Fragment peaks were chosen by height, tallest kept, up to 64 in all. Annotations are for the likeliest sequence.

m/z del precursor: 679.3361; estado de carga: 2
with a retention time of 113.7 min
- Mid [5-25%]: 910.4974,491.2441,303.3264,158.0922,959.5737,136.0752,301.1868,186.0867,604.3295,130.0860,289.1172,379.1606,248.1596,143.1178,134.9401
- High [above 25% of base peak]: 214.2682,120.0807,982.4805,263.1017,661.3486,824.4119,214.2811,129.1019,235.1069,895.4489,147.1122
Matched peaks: 147.1122 is y1, 248.1596 is y2, 491.2441 is y4, 604.3295 is y5, 661.3486 is y6, 824.4119 is y7, 895.4489 is y8, 982.4805 is y9, 263.1017 is b2, 129.1019 is y1-H2O, 130.0860 is y1-NH3, 235.1069 is a2, 379.1606 is SAYG internal, 120.0807 is F immonium, 136.0752 is Y immonium
Assignment: FDLSAYGINETK
Chance of being right: 0.99
Modifications: none | Chemical formula: C61H92N14O21 | Calculated monoisotopic mass: 1356.6561 Da | Mass error: +1.1 ppm | Bond coverage: 9 of 11 | Protein match: HDOD domain-containing protein (NAMH_1260, B9L5L5) | Location: 95-106 | Measured neutral mass: 1356.658 Da

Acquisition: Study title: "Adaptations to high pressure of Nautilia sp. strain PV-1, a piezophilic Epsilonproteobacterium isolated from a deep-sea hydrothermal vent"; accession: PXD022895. The origin of the sample is Nautilia sp. PV-1. Conditions of this sample: strain: PV-1; material: cells; genome: NZ_CP026530. Proteins were cut into peptides with trypsin. The experiment used Q Exactive HF as its mass spectrometer.